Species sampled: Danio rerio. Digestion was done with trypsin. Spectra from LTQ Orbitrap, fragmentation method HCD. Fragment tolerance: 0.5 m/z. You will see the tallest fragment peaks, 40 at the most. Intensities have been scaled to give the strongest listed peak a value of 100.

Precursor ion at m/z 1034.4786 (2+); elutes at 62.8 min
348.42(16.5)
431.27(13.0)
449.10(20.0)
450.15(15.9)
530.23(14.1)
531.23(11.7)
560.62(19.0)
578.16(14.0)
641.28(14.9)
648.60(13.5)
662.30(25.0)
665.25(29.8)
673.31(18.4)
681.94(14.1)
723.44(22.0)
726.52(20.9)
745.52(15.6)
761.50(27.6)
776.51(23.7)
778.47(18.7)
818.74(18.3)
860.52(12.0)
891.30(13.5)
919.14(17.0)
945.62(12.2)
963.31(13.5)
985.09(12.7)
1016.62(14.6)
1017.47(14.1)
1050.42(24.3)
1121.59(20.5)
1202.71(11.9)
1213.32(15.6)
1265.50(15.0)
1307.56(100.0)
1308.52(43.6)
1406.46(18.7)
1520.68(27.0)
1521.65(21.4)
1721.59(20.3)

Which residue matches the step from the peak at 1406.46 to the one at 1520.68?
For a gap of 114.22, the match is asparagine (N), with residue mass 114.04.

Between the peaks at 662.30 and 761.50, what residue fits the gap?
The distance between the peaks is 99.20, which fits the residue mass of valine (V), 99.07.

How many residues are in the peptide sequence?
A total of 19 residues.

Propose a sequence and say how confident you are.
SPYTVNVGEAC[Carbamidomethyl]NPSLC[Carbamidomethyl]TAK
Estimated confidence: 99%

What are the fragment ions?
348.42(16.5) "?"
431.27(13.0) "b4-H2O+"
449.10(20.0) "b4+"
450.15(15.9) "?"
530.23(14.1) "b5-H2O+"
531.23(11.7) "?"
560.62(19.0) "?"
578.16(14.0) "?"
641.28(14.9) "?"
648.60(13.5) "?"
662.30(25.0) "b6+"
665.25(29.8) "?"
673.31(18.4) "?"
681.94(14.1) "?"
723.44(22.0) "?"
726.52(20.9) "?"
745.52(15.6) "?"
761.50(27.6) "b7+"
776.51(23.7) "y7+"
778.47(18.7) "?"
818.74(18.3) "?"
860.52(12.0) "?"
891.30(13.5) "?"
919.14(17.0) "?"
945.62(12.2) "?"
963.31(13.5) "?"
985.09(12.7) "?"
1016.62(14.6) "?"
1017.47(14.1) "?"
1050.42(24.3) "y9+"
1121.59(20.5) "y10+"
1202.71(11.9) "?"
1213.32(15.6) "?"
1265.50(15.0) "?"
1307.56(100.0) "y12+"
1308.52(43.6) "y12+ isotope"
1406.46(18.7) "y13+"
1520.68(27.0) "y14+"
1521.65(21.4) "y14+ isotope"
1721.59(20.3) "?"